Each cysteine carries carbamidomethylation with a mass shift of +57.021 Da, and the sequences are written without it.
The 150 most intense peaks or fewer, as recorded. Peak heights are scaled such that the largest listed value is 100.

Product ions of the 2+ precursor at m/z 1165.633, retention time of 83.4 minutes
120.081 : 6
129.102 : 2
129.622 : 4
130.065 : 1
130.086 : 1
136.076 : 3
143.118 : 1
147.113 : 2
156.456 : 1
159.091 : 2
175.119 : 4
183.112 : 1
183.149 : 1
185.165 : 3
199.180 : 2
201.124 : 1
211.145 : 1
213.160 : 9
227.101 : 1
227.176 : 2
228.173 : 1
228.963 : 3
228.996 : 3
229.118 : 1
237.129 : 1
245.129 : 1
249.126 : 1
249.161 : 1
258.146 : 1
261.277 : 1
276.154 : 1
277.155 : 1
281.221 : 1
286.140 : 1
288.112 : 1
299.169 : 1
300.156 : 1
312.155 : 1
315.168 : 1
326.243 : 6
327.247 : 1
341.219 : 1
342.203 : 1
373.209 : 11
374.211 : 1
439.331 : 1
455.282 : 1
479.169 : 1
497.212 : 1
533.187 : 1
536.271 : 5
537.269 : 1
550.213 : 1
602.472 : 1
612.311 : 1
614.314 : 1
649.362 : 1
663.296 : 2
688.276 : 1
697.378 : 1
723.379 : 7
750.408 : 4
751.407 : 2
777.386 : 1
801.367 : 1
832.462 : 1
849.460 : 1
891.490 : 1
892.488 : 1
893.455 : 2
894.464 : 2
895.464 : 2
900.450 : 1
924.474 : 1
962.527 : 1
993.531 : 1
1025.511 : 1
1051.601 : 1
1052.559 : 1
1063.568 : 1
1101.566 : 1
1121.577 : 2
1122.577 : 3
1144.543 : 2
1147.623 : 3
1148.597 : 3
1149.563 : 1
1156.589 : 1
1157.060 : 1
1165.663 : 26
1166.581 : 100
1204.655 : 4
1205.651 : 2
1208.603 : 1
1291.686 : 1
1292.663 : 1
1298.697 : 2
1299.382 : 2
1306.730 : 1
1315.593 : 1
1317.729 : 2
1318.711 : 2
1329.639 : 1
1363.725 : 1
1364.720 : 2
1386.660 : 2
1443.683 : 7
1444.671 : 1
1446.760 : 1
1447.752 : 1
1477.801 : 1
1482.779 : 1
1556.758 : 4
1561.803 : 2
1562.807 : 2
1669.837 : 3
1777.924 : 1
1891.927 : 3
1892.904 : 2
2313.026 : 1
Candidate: VLLIDSQDELGGQLVTLYPEK
Assignment confidence: 99%
PTMs: none
Formula: C105H172N24O35
Theoretical neutral mass: 2329.2417 Da
Explained intensity: 24%
Bond coverage: 15 of 20
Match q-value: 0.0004
Measured neutral mass: 2329.251 Da
Peak identities:
* 129.102 = y_1-H2O
* 130.086 = y_1-NH3
* 136.076 = immonium Y
* 147.113 = y_1
* 185.165 = a_2
* 213.160 = b_2
* 258.146 = y_2-H2O
* 276.154 = y_2
* 299.169 = internal GQL
* 300.156 = internal ELG
* 326.243 = b_3
* 327.247 = b_3 iso1
* 341.219 = internal QLV
* 342.203 = internal LID
* 373.209 = y_3
* 374.211 = y_3 iso1
* 439.331 = b_4
* 455.282 = internal LLID
* 536.271 = y_4
* 537.269 = y_4 iso1
* 649.362 = y_5
* 750.408 = y_6
* 751.407 = y_6 iso1
* 849.460 = y_7
* 1147.623 = y_10
* 1204.655 = y_11
* 1205.651 = y_11 iso1
* 1317.729 = y_12
* 1446.760 = y_13
* 1447.752 = y_13 iso1
* 1561.803 = y_14
* 1562.807 = y_14 iso1
* 1777.924 = b_17-NH3
* 1891.927 = y_17

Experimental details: Sample conditions: organism: Metallosphaera javensis; material: whole cells; treatment: none (host monoculture). Proteins were cut into peptides with trypsin. The measurements used Orbitrap Exploris 480 as the mass spectrometer and HCD for fragmentation.